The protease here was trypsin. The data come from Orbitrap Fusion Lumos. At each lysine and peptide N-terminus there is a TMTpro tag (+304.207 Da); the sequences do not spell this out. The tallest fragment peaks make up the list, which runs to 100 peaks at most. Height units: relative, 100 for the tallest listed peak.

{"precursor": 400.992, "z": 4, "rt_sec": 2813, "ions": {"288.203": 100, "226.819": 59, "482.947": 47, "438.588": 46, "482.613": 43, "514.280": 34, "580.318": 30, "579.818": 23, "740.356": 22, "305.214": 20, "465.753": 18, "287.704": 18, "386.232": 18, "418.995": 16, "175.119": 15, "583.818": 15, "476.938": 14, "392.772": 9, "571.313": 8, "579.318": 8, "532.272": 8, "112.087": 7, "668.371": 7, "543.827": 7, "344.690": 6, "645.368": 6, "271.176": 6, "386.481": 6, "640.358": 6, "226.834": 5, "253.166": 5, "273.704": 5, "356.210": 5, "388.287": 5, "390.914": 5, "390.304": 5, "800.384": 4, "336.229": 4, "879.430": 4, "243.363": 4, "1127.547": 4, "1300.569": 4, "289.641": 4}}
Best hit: LRPLEREDLR (confidence 99%)
Mods: only the fixed ones
Intensity explained: 49%
Backbone bonds with an ion: 7 of 9
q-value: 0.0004
Fragment ions: 175.12 y1, 288.20 y2, 532.27 y4, 344.69 y5++, 465.75 y7++, 514.28 y8++, 287.70 b2++, 336.23 b3++, 392.77 b4++, 438.59 b8+++, 271.18 y2-NH3, 800.38 y6-NH3, 583.82 y9-NH3++, 390.30 a1, 740.36 internal-PLERED, 112.09 imm R-NH3, 305.21 whole tag